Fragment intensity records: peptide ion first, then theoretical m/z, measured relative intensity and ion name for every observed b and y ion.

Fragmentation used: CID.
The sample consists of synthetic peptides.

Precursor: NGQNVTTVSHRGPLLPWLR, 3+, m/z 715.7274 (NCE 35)
-----
pic 286.171 intensité 1 y4^2
pic 288.203 intensité 1 y2
pic 300.130 intensité 5 b3
pic 399.255 intensité 1 y6^2
pic 414.173 intensité 4 b4
pic 474.282 intensité 1 y3
pic 476.292 intensité 1 y8^2
pic 513.242 intensité 8 b5
pic 519.752 intensité 1 b10^2
pic 554.343 intensité 7 y9^2
pic 571.335 intensité 7 y4
pic 597.802 intensité 5 b11^2
pic 614.289 intensité 2 b6
pic 622.872 intensité 5 y10^2
pic 626.313 intensité 4 b12^2
pic 666.388 intensité 36 y11^2
pic 684.419 intensité 10 y5
pic 715.923 intensité 1 y12^2
pic 731.381 intensité 2 b14^2
pic 766.446 intensité 24 y13^2
pic 787.924 intensité 3 b15^2
pic 797.503 intensité 3 y6
pic 814.405 intensité 2 b8
pic 816.970 intensité 100 y14^2
pic 836.450 intensité 1 b16^2
pic 866.504 intensité 33 y15^2
pic 894.556 intensité 3 y7
pic 901.437 intensité 1 b9
pic 923.526 intensité 58 y16^2
pic 929.490 intensité 2 b17^2
pic 951.577 intensité 6 y8
pic 986.032 intensité 2 b18^2
pic 987.555 intensité 9 y17^2
pic 1016.066 intensité 2 y18^2
pic 1038.496 intensité 1 b10
pic 1107.679 intensité 1 y9
pic 1194.597 intensité 1 b11
pic 1244.737 intensité 1 y10
pic 1251.619 intensité 1 b12
pic 1331.770 intensité 1 y11
pic 1348.672 intensité 1 b13
pic 1574.840 intensité 1 b15
-----

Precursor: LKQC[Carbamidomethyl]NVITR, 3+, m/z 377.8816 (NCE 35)
-----
pic 138.587 intensité 1 y2^2
pic 175.119 intensité 4 y1
pic 195.129 intensité 4 y3^2
pic 242.186 intensité 5 b2
pic 244.663 intensité 2 y4^2
pic 265.641 intensité 2 b4^2
pic 276.167 intensité 30 y2
pic 301.685 intensité 2 y5^2
pic 322.663 intensité 8 b5^2
pic 370.245 intensité 2 b3
pic 372.197 intensité 13 b6^2
pic 381.700 intensité 1 y6^2
pic 389.251 intensité 100 y3
pic 428.739 intensité 6 b7^2
pic 445.729 intensité 17 y7^2
pic 479.263 intensité 2 b8^2
pic 488.319 intensité 11 y4
pic 509.777 intensité 18 y8^2
pic 530.276 intensité 3 b4
pic 602.362 intensité 2 y5
pic 644.318 intensité 5 b5
pic 743.387 intensité 5 b6
pic 762.393 intensité 1 y6
pic 856.471 intensité 1 b7
pic 890.451 intensité 1 y7
-----

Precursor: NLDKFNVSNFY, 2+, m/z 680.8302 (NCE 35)
-----
pic 228.134 intensité 10 b2
pic 329.150 intensité 38 y2
pic 343.161 intensité 4 b3
pic 366.687 intensité 1 b6^2
pic 416.222 intensité 1 b7^2
pic 443.193 intensité 6 y3
pic 459.738 intensité 1 b8^2
pic 471.256 intensité 7 b4
pic 516.759 intensité 12 b9^2
pic 530.225 intensité 50 y4
pic 590.293 intensité 92 b10^2
pic 618.325 intensité 9 b5
pic 623.809 intensité 4 y10^2
pic 629.293 intensité 13 y5
pic 732.367 intensité 16 b6
pic 743.336 intensité 7 y6
pic 831.436 intensité 100 b7
pic 890.404 intensité 7 y7
pic 918.468 intensité 16 b8
pic 1018.499 intensité 5 y8
pic 1032.511 intensité 39 b9
pic 1133.526 intensité 24 y9
pic 1179.579 intensité 7 b10
pic 1246.610 intensité 1 y10
-----

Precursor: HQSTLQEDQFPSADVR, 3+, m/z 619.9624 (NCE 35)
-----
pic 175.119 intensité 1 y1
pic 195.111 intensité 1 y3^2
pic 266.125 intensité 1 b2
pic 274.145 intensité 11 y5^2
pic 274.187 intensité 11 y2
pic 284.148 intensité 1 b5^2
pic 322.672 intensité 30 y6^2
pic 348.177 intensité 2 b6^2
pic 353.157 intensité 1 b3
pic 389.214 intensité 3 y3
pic 396.206 intensité 11 y7^2
pic 412.698 intensité 3 b7^2
pic 454.204 intensité 1 b4
pic 460.235 intensité 4 y8^2
pic 460.251 intensité 4 y4
pic 470.212 intensité 6 b8^2
pic 517.749 intensité 2 y9^2
pic 534.241 intensité 22 b9^2
pic 547.283 intensité 6 y5
pic 567.289 intensité 5 b5
pic 607.775 intensité 80 b10^2
pic 644.336 intensité 100 y6
pic 646.299 intensité 5 y11^2
pic 656.302 intensité 5 b11^2
pic 695.347 intensité 7 b6
pic 699.818 intensité 3 b12^2
pic 702.841 intensité 1 y12^2
pic 735.336 intensité 2 b13^2
pic 791.405 intensité 17 y7
pic 792.850 intensité 9 b14^2
pic 796.881 intensité 1 y14^2
pic 824.390 intensité 4 b7
pic 919.463 intensité 3 y8
pic 939.417 intensité 2 b8
pic 1034.490 intensité 1 y9
pic 1067.475 intensité 9 b9
pic 1163.533 intensité 1 y10
pic 1214.544 intensité 13 b10
-----

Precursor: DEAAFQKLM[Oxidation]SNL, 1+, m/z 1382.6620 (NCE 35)
-----
pic 387.151 intensité 1 b4
pic 480.212 intensité 1 y4
pic 534.219 intensité 7 b5
pic 593.296 intensité 2 y5
pic 662.278 intensité 17 b6
pic 721.391 intensité 29 y6
pic 790.373 intensité 16 b7
pic 849.450 intensité 14 y7
pic 903.457 intensité 100 b8
pic 996.518 intensité 21 y8
pic 1050.492 intensité 51 b9
pic 1067.555 intensité 18 y9
pic 1137.525 intensité 20 b10
pic 1138.593 intensité 35 y10
pic 1251.567 intensité 47 b11
pic 1267.635 intensité 50 y11
-----

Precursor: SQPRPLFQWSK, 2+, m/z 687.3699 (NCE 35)
-----
pic 216.098 intensité 10 b2
pic 234.145 intensité 14 y2
pic 313.151 intensité 1 b3
pic 340.198 intensité 1 b6^2
pic 348.179 intensité 1 y5^2
pic 404.721 intensité 1 y6^2
pic 413.732 intensité 2 b7^2
pic 420.224 intensité 28 y3
pic 453.248 intensité 1 y7^2
pic 469.252 intensité 19 b4
pic 477.761 intensité 8 b8^2
pic 531.298 intensité 15 y8^2
pic 548.283 intensité 13 y4
pic 566.305 intensité 3 b5
pic 579.825 intensité 95 y9^2
pic 614.317 intensité 20 b10^2
pic 679.389 intensité 57 b6
pic 695.351 intensité 9 y5
pic 808.435 intensité 4 y6
pic 826.457 intensité 48 b7
pic 905.488 intensité 37 y7
pic 954.516 intensité 100 b8
pic 1061.589 intensité 2 y8
pic 1140.595 intensité 72 b9
pic 1158.642 intensité 52 y9
pic 1227.627 intensité 34 b10
pic 1286.700 intensité 1 y10
-----

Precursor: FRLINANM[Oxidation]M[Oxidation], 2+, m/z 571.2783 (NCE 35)
-----
pic 166.053 intensité 10 y1
pic 265.676 intensité 1 b4^2
pic 304.177 intensité 12 b2
pic 313.089 intensité 17 y2
pic 358.216 intensité 1 b6^2
pic 415.238 intensité 2 b7^2
pic 417.261 intensité 9 b3
pic 427.132 intensité 26 y3
pic 488.755 intensité 26 b8^2
pic 497.744 intensité 21 y8^2
pic 498.169 intensité 21 y4
pic 530.345 intensité 100 b4
pic 612.212 intensité 41 y5
pic 644.388 intensité 29 b5
pic 715.425 intensité 33 b6
pic 725.296 intensité 5 y6
pic 829.468 intensité 21 b7
pic 838.380 intensité 11 y7
pic 976.503 intensité 34 b8
pic 994.481 intensité 1 y8
-----

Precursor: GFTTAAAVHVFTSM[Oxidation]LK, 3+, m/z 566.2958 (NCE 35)
-----
pic 204.120 intensité 1 y3^2
pic 205.097 intensité 7 b2
pic 260.197 intensité 2 y2
pic 298.160 intensité 1 y5^2
pic 306.145 intensité 8 b3
pic 371.694 intensité 2 y6^2
pic 407.193 intensité 6 b4
pic 407.232 intensité 6 y3
pic 421.228 intensité 2 y7^2
pic 428.719 intensité 3 b9^2
pic 478.230 intensité 20 b5
pic 478.253 intensité 20 b10^2
pic 489.758 intensité 11 y8^2
pic 494.264 intensité 7 y4
pic 539.292 intensité 48 y9^2
pic 549.267 intensité 13 b6
pic 551.788 intensité 8 b11^2
pic 574.810 intensité 17 y10^2
pic 595.312 intensité 11 y5
pic 602.311 intensité 5 b12^2
pic 610.329 intensité 42 y11^2
pic 620.304 intensité 6 b7
pic 645.828 intensité 36 b13^2
pic 645.847 intensité 36 y12^2
pic 696.371 intensité 73 y13^2
pic 719.345 intensité 7 b14^2
pic 719.372 intensité 7 b8
pic 742.380 intensité 21 y6
pic 746.895 intensité 100 y14^2
pic 820.429 intensité 1 y15^2
pic 841.449 intensité 8 y7
pic 856.431 intensité 2 b9
pic 955.500 intensité 1 b10
pic 978.508 intensité 1 y8
pic 1077.576 intensité 1 y9
pic 1102.568 intensité 1 b11
pic 1148.613 intensité 1 y10
pic 1203.616 intensité 1 b12
pic 1290.648 intensité 1 b13
pic 1290.688 intensité 1 y12
-----

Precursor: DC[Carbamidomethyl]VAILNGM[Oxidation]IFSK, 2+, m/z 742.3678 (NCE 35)
-----
pic 234.145 intensité 3 y2
pic 276.065 intensité 9 b2
pic 375.133 intensité 17 b3
pic 381.213 intensité 17 y3
pic 446.170 intensité 33 b4
pic 463.244 intensité 6 y8^2
pic 494.297 intensité 16 y4
pic 519.786 intensité 1 y9^2
pic 555.305 intensité 4 y10^2
pic 559.254 intensité 56 b5
pic 672.339 intensité 56 b6
pic 684.854 intensité 18 y12^2
pic 698.354 intensité 60 y6
pic 812.397 intensité 74 y7
pic 925.481 intensité 100 y8
pic 990.438 intensité 19 b9
pic 1038.565 intensité 54 y9
pic 1103.522 intensité 18 b10
pic 1109.602 intensité 48 y10
pic 1208.671 intensité 10 y11
pic 1250.591 intensité 29 b11
pic 1337.623 intensité 31 b12
pic 1368.701 intensité 2 y12
-----

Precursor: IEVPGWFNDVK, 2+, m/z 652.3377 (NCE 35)
-----
pic 243.134 intensité 31 b2
pic 246.181 intensité 2 y2
pic 342.202 intensité 23 b3
pic 361.208 intensité 1 y3
pic 433.214 intensité 1 y7^2
pic 439.255 intensité 1 b4
pic 475.251 intensité 2 y4
pic 481.740 intensité 18 y8^2
pic 496.277 intensité 1 b5
pic 531.274 intensité 36 y9^2
pic 595.796 intensité 1 y10^2
pic 622.320 intensité 5 y5
pic 682.356 intensité 3 b6
pic 808.399 intensité 2 y6
pic 829.424 intensité 1 b7
pic 865.420 intensité 3 y7
pic 943.467 intensité 1 b8
pic 962.473 intensité 100 y8
pic 1058.494 intensité 3 b9
pic 1061.542 intensité 14 y9
pic 1157.563 intensité 1 b10
pic 1190.584 intensité 1 y10
-----

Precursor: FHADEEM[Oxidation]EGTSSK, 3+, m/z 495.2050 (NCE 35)
-----
pic 147.113 intensité 1 y1
pic 161.092 intensité 1 y3^2
pic 234.145 intensité 5 y2
pic 236.103 intensité 1 b4^2
pic 240.127 intensité 1 y5^2
pic 285.135 intensité 10 b2
pic 300.624 intensité 1 b5^2
pic 304.648 intensité 2 y6^2
pic 321.177 intensité 12 y3
pic 356.172 intensité 14 b3
pic 365.146 intensité 18 b6^2
pic 378.166 intensité 69 y7^2
pic 422.225 intensité 16 y4
pic 438.663 intensité 98 b7^2
pic 442.687 intensité 9 y8^2
pic 471.199 intensité 33 b4
pic 479.246 intensité 93 y5
pic 503.185 intensité 16 b8^2
pic 507.208 intensité 1 y9^2
pic 531.695 intensité 16 b9^2
pic 564.722 intensité 3 y10^2
pic 582.219 intensité 14 b10^2
pic 600.240 intensité 27 y11^2
pic 600.241 intensité 27 b5
pic 608.289 intensité 100 y6
pic 625.735 intensité 3 b11^2
pic 668.770 intensité 3 y12^2
pic 669.251 intensité 3 b12^2
pic 729.284 intensité 58 b6
pic 755.324 intensité 16 y7
pic 876.319 intensité 10 b7
pic 884.367 intensité 1 y8
pic 1005.362 intensité 1 b8
pic 1062.383 intensité 1 b9
pic 1128.436 intensité 1 y10
pic 1163.431 intensité 1 b10
-----

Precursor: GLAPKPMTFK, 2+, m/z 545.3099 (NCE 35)
-----
pic 171.113 intensité 8 b2
pic 234.152 intensité 1 b5^2
pic 242.150 intensité 9 b3
pic 294.181 intensité 5 y2
pic 312.165 intensité 1 y5^2
pic 339.203 intensité 1 b4
pic 376.212 intensité 7 y6^2
pic 395.229 intensité 3 y3
pic 398.723 intensité 1 b8^2
pic 424.739 intensité 100 y7^2
pic 460.257 intensité 90 y8^2
pic 467.298 intensité 1 b5
pic 472.257 intensité 1 b9^2
pic 516.799 intensité 6 y9^2
pic 526.269 intensité 1 y4
pic 564.350 intensité 1 b6
pic 623.322 intensité 48 y5
pic 695.391 intensité 2 b7
pic 751.417 intensité 6 y6
pic 796.439 intensité 5 b8
pic 848.470 intensité 80 y7
pic 919.507 intensité 12 y8
pic 943.507 intensité 11 b9
-----